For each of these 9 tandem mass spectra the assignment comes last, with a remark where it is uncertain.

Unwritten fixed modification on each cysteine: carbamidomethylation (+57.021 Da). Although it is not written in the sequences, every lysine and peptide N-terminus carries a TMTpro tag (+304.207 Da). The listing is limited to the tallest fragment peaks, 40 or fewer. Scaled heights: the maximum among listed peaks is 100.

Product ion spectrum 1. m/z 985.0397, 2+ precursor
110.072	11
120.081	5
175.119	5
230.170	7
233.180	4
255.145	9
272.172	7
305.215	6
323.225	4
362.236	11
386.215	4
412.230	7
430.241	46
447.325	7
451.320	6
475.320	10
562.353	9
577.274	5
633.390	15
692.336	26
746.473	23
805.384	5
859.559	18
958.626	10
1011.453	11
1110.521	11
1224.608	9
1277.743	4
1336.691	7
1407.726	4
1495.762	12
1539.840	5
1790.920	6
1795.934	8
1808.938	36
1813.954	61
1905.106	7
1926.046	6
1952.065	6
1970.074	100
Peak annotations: 175.119: y1 +R; 272.172: y2 +P; 430.241: y4 +GT; 692.336: y6 +FD; 1011.453: y9 +GFD; 1110.521: y10 +V; 1336.691: y12 +LI; 1407.726: y13 +A; 362.236: b1 +G; 475.320: b2 +I; 562.353: b3 +S; 633.390: b4 +A; 746.473: b5 +L; 859.559: b6 +I; 958.626: b7 +V; 1277.743: b10 +GFD; 1539.840: b12 +FD; 255.145: y2-NH3; 412.230: y4-H2O; 447.325: a2; 120.081: imm F; 305.215: whole tag
Ranking:
  GISALIVGFDFDGTPR (secure)

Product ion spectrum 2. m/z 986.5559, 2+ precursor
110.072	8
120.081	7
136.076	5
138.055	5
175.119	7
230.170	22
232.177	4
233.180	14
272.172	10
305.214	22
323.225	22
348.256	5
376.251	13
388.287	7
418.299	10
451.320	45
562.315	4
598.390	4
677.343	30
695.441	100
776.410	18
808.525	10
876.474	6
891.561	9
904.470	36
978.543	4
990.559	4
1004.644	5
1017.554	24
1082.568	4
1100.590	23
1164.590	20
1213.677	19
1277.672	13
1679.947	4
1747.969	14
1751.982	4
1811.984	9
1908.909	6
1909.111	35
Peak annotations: 451.320: y1 +K; 598.390: y2 +F; 695.441: y3 +P; 808.525: y4 +I; 376.251: b1 +A; 562.315: b3 +GQ[Deamidated]; 677.343: b4 +D; 776.410: b5 +V; 904.470: b6 +Q; 1017.554: b7 +I; 1164.590: b8 +M[Oxidation]; 1277.672: b9 +I; 891.561: y5-CH4SO; 1004.644: y6-CH4SO; 1100.590: b8-CH4SO; 1213.677: b9-CH4SO; 348.256: a1; 876.474: a6; 120.081: imm F; 305.214: whole tag
Ranking:
  AGQ[Deamidated]DVQIM[Oxidation]IPFK (probable)

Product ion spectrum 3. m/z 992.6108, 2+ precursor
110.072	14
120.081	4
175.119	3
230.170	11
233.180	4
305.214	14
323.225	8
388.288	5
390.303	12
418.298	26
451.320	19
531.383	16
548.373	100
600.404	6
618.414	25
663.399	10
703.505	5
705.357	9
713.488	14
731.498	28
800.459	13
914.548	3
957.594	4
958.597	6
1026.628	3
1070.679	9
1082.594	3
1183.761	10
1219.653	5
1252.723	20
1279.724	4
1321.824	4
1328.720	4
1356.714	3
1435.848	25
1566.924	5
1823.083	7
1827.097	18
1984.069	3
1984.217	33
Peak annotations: 451.320: y1 +K; 548.373: y2 +P; 663.399: y3 +D; 800.459: y4 +H; 1026.628: y6 +II; 1252.723: y8 +PE; 418.298: b1 +I; 531.383: b2 +L; 618.414: b3 +S; 731.498: b4 +L; 957.594: b6 +PE; 1070.679: b7 +I; 1183.761: b8 +I; 1435.848: b10 +HD; 600.404: b3-H2O; 713.488: b4-H2O; 390.303: a1; 703.505: a4; 705.357: internal-PEIIHD; 110.072: imm H; 305.214: whole tag; 958.597: b6 isotope
Ranking:
  ILSLPEIIHDPK with an M+1 precursor (secure)

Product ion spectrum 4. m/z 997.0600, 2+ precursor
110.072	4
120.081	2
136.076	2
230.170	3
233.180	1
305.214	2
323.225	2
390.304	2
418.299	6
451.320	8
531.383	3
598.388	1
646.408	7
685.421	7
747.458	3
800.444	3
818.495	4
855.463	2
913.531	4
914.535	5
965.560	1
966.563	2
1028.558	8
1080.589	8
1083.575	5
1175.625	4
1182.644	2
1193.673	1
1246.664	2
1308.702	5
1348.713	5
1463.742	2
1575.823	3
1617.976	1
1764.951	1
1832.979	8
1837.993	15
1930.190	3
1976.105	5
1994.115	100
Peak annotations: 451.320: y1 +K; 598.388: y2 +F; 685.421: y3 +S; 800.444: y4 +D; 913.531: y5 +L; 1028.558: y6 +N[Deamidated]; 1175.625: y7 +F; 1246.664: y8 +A; 1575.823: y11 +LDT; 418.299: b1 +L; 531.383: b2 +L; 646.408: b3 +D; 747.458: b4 +T; 818.495: b5 +A; 965.560: b6 +F; 1080.589: b7 +N[Deamidated]; 1193.673: b8 +L; 1308.702: b9 +D; 390.304: a1; 120.081: imm F; 305.214: whole tag; 914.535: y5 isotope
Ranking:
  LLDTAFN[Deamidated]LDSFK (secure)

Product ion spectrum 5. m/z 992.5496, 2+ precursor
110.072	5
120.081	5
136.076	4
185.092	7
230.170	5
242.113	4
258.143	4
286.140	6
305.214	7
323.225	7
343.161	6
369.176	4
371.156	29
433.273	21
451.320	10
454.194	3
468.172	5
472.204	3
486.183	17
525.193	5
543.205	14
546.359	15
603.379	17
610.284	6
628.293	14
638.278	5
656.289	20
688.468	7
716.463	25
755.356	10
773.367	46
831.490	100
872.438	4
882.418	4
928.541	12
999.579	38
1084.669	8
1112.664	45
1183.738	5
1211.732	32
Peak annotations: 773.367: y8; 872.438: y9 +V; 433.273: b1 +Q; 546.359: b2 +L; 603.379: b3 +G; 716.463: b4 +I; 831.490: b5 +D; 928.541: b6 +P; 999.579: b7 +A; 1112.664: b8 +L; 1211.732: b9 +V; 755.356: y8-H2O; 688.468: a4; 1084.669: a8; 1183.738: a9; 185.092: internal-PS; 242.113: internal-PSG; 286.140: internal-GID; 371.156: internal-PSGE; 486.183: internal-PSGEN[Deamidated]; 543.205: internal-PSGEN[Deamidated]G; 305.214: whole tag
Ranking:
  QLGIDPALVPSGEN[Deamidated]GIV (probable)

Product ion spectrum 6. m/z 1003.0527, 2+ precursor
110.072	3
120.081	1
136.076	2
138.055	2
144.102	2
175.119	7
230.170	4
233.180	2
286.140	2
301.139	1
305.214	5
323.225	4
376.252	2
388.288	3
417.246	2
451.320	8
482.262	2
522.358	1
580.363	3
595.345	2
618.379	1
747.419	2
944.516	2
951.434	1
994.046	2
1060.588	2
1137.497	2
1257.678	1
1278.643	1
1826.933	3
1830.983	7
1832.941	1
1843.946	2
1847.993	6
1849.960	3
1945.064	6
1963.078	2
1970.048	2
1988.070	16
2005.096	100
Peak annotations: 175.119: y1 +R; 417.246: y3 +LE; 944.516: y7; 1257.678: y10 +ALE; 376.252: b1 +A; 618.379: b3 +LE; 747.419: b4 +E; 1060.588: b7 +ALE; 994.046: parent-NH3 2+; 305.214: whole tag
Ranking:
  ALEEALEIREELER with an M+1 precursor (probable)

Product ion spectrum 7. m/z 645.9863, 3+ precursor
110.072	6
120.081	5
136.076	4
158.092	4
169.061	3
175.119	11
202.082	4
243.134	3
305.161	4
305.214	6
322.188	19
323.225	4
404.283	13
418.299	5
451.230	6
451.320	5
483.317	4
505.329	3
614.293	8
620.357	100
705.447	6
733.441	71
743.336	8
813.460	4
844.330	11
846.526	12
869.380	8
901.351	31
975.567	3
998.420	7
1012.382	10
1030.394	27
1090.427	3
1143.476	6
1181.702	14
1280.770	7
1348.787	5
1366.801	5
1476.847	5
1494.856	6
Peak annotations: 175.119: y1 +R; 322.188: y2 +F; 451.230: y3 +E; 614.293: y4 +Y; 743.336: y5 +E; 404.283: b1 +V; 505.329: b2 +T; 620.357: b3 +D; 733.441: b4 +L; 846.526: b5 +L; 975.567: b6 +E; 158.092: y1-NH3; 305.161: y2-NH3; 705.447: a4; 243.134: internal-LE; 120.081: imm F; 136.076: imm Y; 305.214: whole tag
Ranking:
  VTDLLEGCEYEFR with an M+1 precursor (secure)

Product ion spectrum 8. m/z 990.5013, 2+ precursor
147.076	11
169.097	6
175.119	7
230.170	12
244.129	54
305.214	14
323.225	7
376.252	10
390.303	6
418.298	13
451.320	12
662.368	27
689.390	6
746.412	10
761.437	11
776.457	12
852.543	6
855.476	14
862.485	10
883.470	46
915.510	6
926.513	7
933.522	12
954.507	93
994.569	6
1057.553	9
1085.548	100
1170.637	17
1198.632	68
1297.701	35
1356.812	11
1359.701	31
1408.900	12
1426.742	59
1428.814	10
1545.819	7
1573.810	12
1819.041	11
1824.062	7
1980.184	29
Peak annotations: 147.076: y1 +Q; 244.129: y2 +P; 376.252: b1 +A; 689.390: b5; 746.412: b6 +G; 883.470: b7 +H; 954.507: b8 +A; 1085.548: b9 +M; 1198.632: b10 +I; 1297.701: b11 +V; 1426.742: b12 +E; 1573.810: b13 +F; 855.476: a7; 926.513: a8; 1057.553: a9; 1170.637: a10; 1545.819: a13; 305.214: whole tag
Ranking:
  AAGGQGHAMIVEFYPQ (secure)

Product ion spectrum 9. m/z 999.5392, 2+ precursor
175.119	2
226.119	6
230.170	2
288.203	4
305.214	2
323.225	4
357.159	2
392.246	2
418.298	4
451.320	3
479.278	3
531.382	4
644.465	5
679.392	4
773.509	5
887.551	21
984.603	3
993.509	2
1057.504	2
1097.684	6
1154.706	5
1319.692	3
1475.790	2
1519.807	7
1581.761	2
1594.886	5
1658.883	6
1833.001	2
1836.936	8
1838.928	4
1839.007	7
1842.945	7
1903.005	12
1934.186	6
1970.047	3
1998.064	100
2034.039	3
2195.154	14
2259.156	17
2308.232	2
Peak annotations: 679.392: y5; 1519.807: y12; 392.246: b1 +S; 479.278: b2 +S; 1319.692: b9; 1475.790: b10 +R; 1833.001: b13 +PFL; 305.214: whole tag
Ranking:
  SSPPWFVVDRPFLF (uncertain)

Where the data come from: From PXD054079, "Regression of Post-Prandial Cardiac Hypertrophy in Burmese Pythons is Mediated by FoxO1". Organism(s): Python bivittatus. Ventricle lysed in SDS buffer, reduced/alkylated, SP3 digestion with Lys-C/trypsin, TMTpro 16-plex labelling, high-pH reversed-phase fractionation into 12 fractions, nano C18 LC on Q Exactive HF-X, HCD MS2 data-dependent top-15. Digestion was done with trypsin. The experiment used Q Exactive HF-X as its mass spectrometer. Processing: isotope clusters collapsed and converted to charge 1; other peaks left as measured.